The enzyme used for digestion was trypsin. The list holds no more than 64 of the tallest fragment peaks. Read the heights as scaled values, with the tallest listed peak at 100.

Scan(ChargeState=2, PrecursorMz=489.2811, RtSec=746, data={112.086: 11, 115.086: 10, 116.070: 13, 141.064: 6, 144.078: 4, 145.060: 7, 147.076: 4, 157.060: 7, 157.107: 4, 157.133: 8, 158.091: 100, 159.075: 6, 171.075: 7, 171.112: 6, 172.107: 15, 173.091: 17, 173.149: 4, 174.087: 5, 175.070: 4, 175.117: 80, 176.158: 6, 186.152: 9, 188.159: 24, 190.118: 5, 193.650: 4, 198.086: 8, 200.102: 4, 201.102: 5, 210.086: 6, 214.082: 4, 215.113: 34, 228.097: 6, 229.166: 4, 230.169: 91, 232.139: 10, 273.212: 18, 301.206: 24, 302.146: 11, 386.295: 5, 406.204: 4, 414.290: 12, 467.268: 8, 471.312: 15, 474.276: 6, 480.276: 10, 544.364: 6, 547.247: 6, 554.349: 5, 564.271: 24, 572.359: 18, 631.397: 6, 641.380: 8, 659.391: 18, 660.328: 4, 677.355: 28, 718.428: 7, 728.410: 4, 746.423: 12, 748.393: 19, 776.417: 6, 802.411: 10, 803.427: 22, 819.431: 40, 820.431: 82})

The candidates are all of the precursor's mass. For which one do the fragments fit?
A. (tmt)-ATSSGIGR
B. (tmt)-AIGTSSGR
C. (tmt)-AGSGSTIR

B, namely (tmt)-AIGTSSGR. Matched b and y ions: 5 for A, 11 for B and 3 for C.

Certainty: 0.99
Fragment ions: {"175.117": "y_1+", "232.139": "y_2+", "406.204": "y_4+", "564.271": "y_6+", "677.355": "y_7+", "301.206": "b_1+", "414.290": "b_2+", "471.312": "b_3+", "572.359": "b_4+", "659.391": "b_5+", "746.423": "b_6+", "157.107": "y_1-H2O+", "158.091": "y_1-NH3+", "215.113": "y_2-NH3+", "302.146": "y_3-NH3+", "547.247": "y_6-NH3+", "660.328": "y_7-NH3+", "554.349": "b_4-H2O+", "641.380": "b_5-H2O+", "728.410": "b_6-H2O+", "273.212": "a_1+", "386.295": "a_2+", "544.364": "a_4+", "631.397": "a_5+", "718.428": "a_6+", "480.276": "precursor-H2O++", "141.064": "internal GT-H2O", "145.060": "internal SG", "147.076": "internal SS-CO", "157.060": "internal SS-H2O", "159.075": "internal GT", "171.112": "internal IG", "175.070": "internal SS", "112.086": "imm R-NH3", "230.169": "intact tag"}